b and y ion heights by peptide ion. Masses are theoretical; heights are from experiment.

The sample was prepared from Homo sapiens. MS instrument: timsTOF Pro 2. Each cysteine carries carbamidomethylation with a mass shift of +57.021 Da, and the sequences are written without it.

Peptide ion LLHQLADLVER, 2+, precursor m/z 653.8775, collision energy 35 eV
304.162[318] (y2)
364.234[899] (b3)
403.230[264] (y3)
492.293[256] (b4)
516.314[671] (y4)
605.377[256] (b5)
631.341[443] (y5)
676.414[145] (b6)
702.378[326] (y6)
791.441[72] (b7)
815.462[999] (y7)
904.525[81] (b8)
943.521[866] (y8)
1003.594[119] (b9)
1080.580[413] (y9)
1132.636[131] (b10)

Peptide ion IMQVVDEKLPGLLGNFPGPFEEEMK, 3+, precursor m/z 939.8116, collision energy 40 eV
373.190[748] (b3)
472.250[280] (b8++)
472.259[376] (b4)
532.242[819] (y9++)
536.238[372] (y4)
571.327[380] (b5)
605.776[999] (y10++)
605.829[865] (b11++)
662.371[150] (b12++)
691.308[414] (y12++)
747.850[456] (y13++)
804.445[397] (b15++)
812.349[460] (y6)
877.979[598] (b16++)
909.402[309] (y7)
966.424[639] (y8)
1056.576[468] (b9)
1063.476[823] (y9)
1173.588[289] (y21++)
1210.545[430] (y10)
1210.650[272] (b11)
1223.122[339] (y22++)
1287.151[251] (y23++)
1323.734[339] (b12)
1381.609[368] (y12)
1436.818[297] (b13)
1607.883[276] (b15)

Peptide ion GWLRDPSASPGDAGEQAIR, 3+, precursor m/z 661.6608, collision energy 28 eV
244.108[743] (b2)
372.704[419] (y7++)
406.706[485] (b7++)
442.225[462] (b8++)
485.741[462] (b9++)
487.299[246] (y4)
507.254[999] (y10++)
513.293[724] (b4)
534.267[393] (b10++)
550.770[501] (y11++)
562.778[622] (b11++)
616.341[206] (y5)
628.320[174] (b5)
655.810[478] (b13++)
673.363[380] (y6)
678.331[265] (y14++)
684.321[626] (b14++)
744.400[174] (y7)
812.405[344] (b7)
812.871[445] (b16++)
813.895[334] (y16++)
848.390[586] (b17++)
859.427[213] (y8)
870.437[344] (y17++)
883.442[233] (b8)
904.932[331] (b18++)
916.448[570] (y9)
970.474[534] (b9)
1013.501[242] (y10)
1100.533[183] (y11)
1239.575[262] (b12)

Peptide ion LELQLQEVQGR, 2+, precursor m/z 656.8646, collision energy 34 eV
243.134[701] (b2)
356.218[743] (b3)
360.199[999] (y3)
459.267[797] (y4)
484.277[731] (b4)
588.310[785] (y5)
597.361[904] (b5)
716.369[868] (y6)
725.419[630] (b6)
829.453[238] (y7)
953.530[511] (b8)
957.511[672] (y8)
1070.595[529] (y9)
1199.638[606] (y10)

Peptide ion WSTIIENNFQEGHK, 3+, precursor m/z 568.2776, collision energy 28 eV
430.206[701] (y7++)
470.236[353] (y4)
487.228[790] (y8++)
488.250[736] (b4)
551.749[641] (y9++)
598.294[696] (y5)
608.291[716] (y10++)
664.833[561] (y11++)
715.357[850] (y12++)
730.377[219] (b6)
745.363[492] (y6)
758.873[999] (y13++)
778.860[581] (b13++)
844.420[422] (b7)
859.406[437] (y7)
973.449[666] (y8)
1102.491[303] (y9)
1215.575[278] (y10)